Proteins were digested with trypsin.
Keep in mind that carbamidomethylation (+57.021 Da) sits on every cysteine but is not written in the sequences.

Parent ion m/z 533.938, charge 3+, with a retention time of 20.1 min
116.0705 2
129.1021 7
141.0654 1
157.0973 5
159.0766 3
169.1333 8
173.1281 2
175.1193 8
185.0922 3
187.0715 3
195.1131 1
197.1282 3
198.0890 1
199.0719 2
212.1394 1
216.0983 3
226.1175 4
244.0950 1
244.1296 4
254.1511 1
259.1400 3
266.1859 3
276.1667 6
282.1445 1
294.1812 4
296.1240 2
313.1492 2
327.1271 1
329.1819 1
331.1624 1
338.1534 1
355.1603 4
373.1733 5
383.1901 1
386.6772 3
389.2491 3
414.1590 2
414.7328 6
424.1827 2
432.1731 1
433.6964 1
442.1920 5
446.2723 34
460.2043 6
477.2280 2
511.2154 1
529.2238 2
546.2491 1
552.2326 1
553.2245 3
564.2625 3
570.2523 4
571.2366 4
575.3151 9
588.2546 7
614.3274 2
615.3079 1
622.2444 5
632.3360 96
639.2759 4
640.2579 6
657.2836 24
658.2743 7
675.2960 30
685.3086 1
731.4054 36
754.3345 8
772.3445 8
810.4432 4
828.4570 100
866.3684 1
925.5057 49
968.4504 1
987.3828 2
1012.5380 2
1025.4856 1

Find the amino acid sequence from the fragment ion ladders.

Precursor record: m/z 533.938 | charge 3+ | neutral mass 1598.792 Da.

Series: y; read from: C-terminus; start: water plus a proton (19.018):
y1 175.1193: +156.1015 = R
y2 276.1667: +101.0474 = T
y3 389.2491: +113.0824 = L/I
y4 446.2723: +57.0232 = G
y5 575.3151: +129.0428 = E
y6 632.3360: +57.0209 = G
y7 731.4054: +99.0694 = V
y8 828.4570: +97.0516 = P
y9 925.5057: +97.0487 = P
y10 1012.5380: +87.0323 = S
End of the y ladder to MH+: 587.26 = an unassigned stretch

The b ladder begins at 1.007 (a proton) and is read from the N-terminus:
b2 244.1296: +243.1223 = maybe D + K, or R + S; order not shown
b3 373.1733: +129.0437 = E
b4 460.2043: +87.0310 = S
b6 675.2960: +215.0917 = maybe N + T, or Q + S; order not shown
b7 772.3445: +97.0485 = P
b? 1025.4856: +253.1411 = maybe P + R; order not shown

The complement of y 1012.5380 lies 128.06 from b 460.2043: Q

That gives (243.1223 Da)ESQSPPVGEGLTR; these steps do not settle the rest. L stands for leucine or isoleucine, which have the same mass.

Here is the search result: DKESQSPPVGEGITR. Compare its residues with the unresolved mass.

243.1223 = DK (calculated 243.122)
The peptide's calculated mass is 1598.790 Da.

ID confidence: 0.99
Interpreted peaks:
VG-CO internal	129.1021
VG internal	157.0973
GE-CO internal	159.0766
PV-CO internal	169.1333
y1	175.1193
SP internal	185.0922
GE internal	187.0715
PP internal	195.1131
PV internal	197.1282
SQ-H2O internal	198.0890
SQ internal	216.0983
b2-H2O	226.1175
GEG internal	244.0950
b2	244.1296
PVG internal	254.1511
y2-NH3	259.1400
y2	276.1667
SPP internal	282.1445
PPV internal	294.1812
QSP internal	313.1492
b6 2+	338.1534
b3-H2O	355.1603
b3	373.1733
PVGE internal	383.1901
b7 2+	386.6772
y3	389.2491
y8 2+	414.7328
ESQS internal	432.1731
b4-H2O	442.1920
y4	446.2723
b4	460.2043
b5-H2O	570.2523
b5-NH3	571.2366
y5	575.3151
y12 2+	614.3274
y6-NH3	615.3079
y6	632.3360
b6-H2O	657.2836
b6-NH3	658.2743
b6	675.2960
y7	731.4054
b7-H2O	754.3345
b7	772.3445
y8-H2O	810.4432
y8	828.4570
y9	925.5057
y10	1012.5380
b10	1025.4856